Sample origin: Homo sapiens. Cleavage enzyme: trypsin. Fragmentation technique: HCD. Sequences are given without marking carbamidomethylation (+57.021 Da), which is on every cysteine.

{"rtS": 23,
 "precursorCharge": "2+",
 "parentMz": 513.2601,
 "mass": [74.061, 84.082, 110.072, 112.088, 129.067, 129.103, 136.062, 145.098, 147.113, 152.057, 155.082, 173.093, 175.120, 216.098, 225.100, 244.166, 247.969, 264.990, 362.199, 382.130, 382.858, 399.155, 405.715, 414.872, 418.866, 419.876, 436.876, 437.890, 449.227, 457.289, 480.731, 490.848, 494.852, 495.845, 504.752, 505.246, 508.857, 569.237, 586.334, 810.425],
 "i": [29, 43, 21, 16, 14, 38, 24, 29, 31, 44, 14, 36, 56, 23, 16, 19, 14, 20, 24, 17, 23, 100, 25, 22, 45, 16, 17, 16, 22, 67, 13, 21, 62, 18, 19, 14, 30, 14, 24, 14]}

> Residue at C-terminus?
Arginine, written R.

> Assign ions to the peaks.
ion	m/z
y1	175.120
y4	457.289
y5	586.334
y6++	362.199
y7	810.425
y7++	405.715
b2	216.098
b5	569.237
a1	74.061
prec-NH3++	504.752
immonium K-NH3	84.082
immonium H	110.072
immonium R-NH3	112.088

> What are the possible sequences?
TNSHEPGKR (prob. 0.99)

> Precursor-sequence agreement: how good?
Using the theoretical m/z of 513.2598, one obtains an error of +0.6 ppm.

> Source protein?
E3 ubiquitin-protein ligase makorin-2 (MKRN2, Q9H000), residues 94 to 102.